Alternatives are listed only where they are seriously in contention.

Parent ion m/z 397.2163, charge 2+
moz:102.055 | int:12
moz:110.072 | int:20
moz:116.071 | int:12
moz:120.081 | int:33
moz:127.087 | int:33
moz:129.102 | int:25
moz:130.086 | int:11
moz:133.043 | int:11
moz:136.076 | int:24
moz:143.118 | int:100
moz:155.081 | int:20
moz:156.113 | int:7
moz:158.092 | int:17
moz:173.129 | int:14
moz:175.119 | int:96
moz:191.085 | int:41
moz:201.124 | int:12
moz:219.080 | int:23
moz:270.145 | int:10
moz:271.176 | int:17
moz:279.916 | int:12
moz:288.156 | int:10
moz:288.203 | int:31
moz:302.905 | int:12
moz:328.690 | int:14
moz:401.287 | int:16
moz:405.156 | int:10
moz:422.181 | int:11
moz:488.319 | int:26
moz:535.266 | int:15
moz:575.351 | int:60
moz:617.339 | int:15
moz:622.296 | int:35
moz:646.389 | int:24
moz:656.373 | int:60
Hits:
1. M[Oxidation]ASSLLR	0.99
Elemental formula: C32H60N10O11S
Theoretical neutral mass: 792.4164 Da
Precursor mass error: +2.1 ppm
Intensity explained: 44%
Bonds covered: 6 of 6
Observed mass: 792.418 Da
Stretches of unproven order: none
Fragment ions:
175.12 → y1
288.20 → y2
401.29 → y3
488.32 → y4
575.35 → y5
646.39 → y6
219.08 → b2
158.09 → y1-NH3
271.18 → y2-NH3
155.08 → b2-CH4SO
191.09 → a2
270.15 → int. SSL-H2O
288.16 → int. SSL

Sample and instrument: The digesting enzyme was trypsin.